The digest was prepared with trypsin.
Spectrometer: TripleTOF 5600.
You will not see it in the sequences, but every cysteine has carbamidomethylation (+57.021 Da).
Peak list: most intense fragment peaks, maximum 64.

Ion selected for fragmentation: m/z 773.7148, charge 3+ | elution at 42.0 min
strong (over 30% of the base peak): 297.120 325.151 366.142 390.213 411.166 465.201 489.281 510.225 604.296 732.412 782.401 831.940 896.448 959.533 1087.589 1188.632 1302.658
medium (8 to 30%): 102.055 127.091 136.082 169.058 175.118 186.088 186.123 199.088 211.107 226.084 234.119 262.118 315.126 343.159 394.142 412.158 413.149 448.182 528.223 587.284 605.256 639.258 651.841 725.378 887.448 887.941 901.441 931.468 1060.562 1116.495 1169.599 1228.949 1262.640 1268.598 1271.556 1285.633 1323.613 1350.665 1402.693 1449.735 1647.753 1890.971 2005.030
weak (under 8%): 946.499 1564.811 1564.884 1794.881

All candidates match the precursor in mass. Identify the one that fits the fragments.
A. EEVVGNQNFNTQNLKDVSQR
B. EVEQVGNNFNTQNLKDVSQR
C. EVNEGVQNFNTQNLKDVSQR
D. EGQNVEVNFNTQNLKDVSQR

D

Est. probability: 0.99
Peaks accounted for:
| m/z | ion |
|---|---|
| 175.118 | y1 |
| 390.213 | y3 |
| 489.281 | y4 |
| 604.296 | y5 |
| 732.412 | y6 |
| 959.533 | y8 |
| 1087.589 | y9 |
| 1188.632 | y10 |
| 1302.658 | y11 |
| 651.841 | y11^2 |
| 1449.735 | y12 |
| 725.378 | y12^2 |
| 782.401 | y13^2 |
| 831.940 | y14^2 |
| 896.448 | y15^2 |
| 1890.971 | y16 |
| 2005.030 | y17 |
| 315.126 | b3 |
| 587.284 | y5-NH3 |
| 1285.633 | y11-NH3 |
| 887.448 | y15-H2O^2 |
| 887.941 | y15-NH3^2 |
| 169.058 | b2-H2O |
| 297.120 | b3-H2O |
| 411.166 | b4-H2O |
| 510.225 | b5-H2O |
| 102.055 | a1 |
| 186.088 | internal GQ |
| 262.118 | internal NF |
| 325.151 | internal NVE-H2O |
| 343.159 | internal NVE |